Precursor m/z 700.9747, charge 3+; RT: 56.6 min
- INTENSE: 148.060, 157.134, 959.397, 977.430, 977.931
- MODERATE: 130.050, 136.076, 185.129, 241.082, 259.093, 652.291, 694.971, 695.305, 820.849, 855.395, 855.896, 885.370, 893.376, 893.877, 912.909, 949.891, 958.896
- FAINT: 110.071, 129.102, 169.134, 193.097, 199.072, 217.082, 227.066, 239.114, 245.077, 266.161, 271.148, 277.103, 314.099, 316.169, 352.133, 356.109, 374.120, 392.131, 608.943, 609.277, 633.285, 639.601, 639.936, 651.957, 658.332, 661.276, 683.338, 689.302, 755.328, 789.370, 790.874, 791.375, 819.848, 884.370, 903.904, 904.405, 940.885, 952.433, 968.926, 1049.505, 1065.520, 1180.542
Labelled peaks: 110.071 (immonium H), 130.050 (y1-H2O), 136.076 (immonium Y), 148.060 (y1), 157.134 (a2), 185.129 (b2), 199.072 (int SE-H2O), 217.082 (int SE), 227.066 (int ED-H2O), 239.114 (int TH), 245.077 (int ED), 259.093 (y2-H2O), 266.161 (int HK), 277.103 (y2), 316.169 (b3), 352.133 (int MGY), 374.120 (y3-H2O), 392.131 (y3), 639.601 (y16+++), 639.936 (y16+++ M+1), 694.971 (p-H2O+++), 695.305 (p-NH3+++), 790.874 (b14++), 791.375 (b14++ M+1), 855.395 (b15++), 855.896 (b15++ M+1), 884.370 (y15-H2O++), 893.376 (y15++), 893.877 (y15++ M+1), 903.904 (b16-H2O++), 904.405 (b16-H2O++ M+1), 912.909 (b16++), 949.891 (y16-H2O++), 958.896 (y16++), 959.397 (y16++ M+1), 968.926 (b17-NH3++), 977.430 (b17++), 977.931 (b17++ M+1)
Proposed sequence: ALMGYATHKYLDSEEDEE (0.90)
Chemical formula: C90H133N21O35S
Mass error: +1.4 ppm
Bonds covered: 6 of 17
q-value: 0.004
Protein match: Interferon alpha-inducible protein 6 (IFI6, P09912)
Organism: Homo sapiens
Order not fixed by the main ion series: A1-L2, G4-E14

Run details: The biological source of the sample is Homo sapiens. Recorded for this sample: run type: fraction series; strain: SK-N-MC expressing HLA-A*02:01; material: cells; health: Ewing sarcoma; treatment: interferon gamma; dose: 100 IU/mL; time: 24 h; extract: HLA class I peptides (bb7.2 immunoprecipitation); fraction: 9. These are peptides measured without any protease digest. The instrument was Orbitrap Fusion, and the fragmentation method was HCD.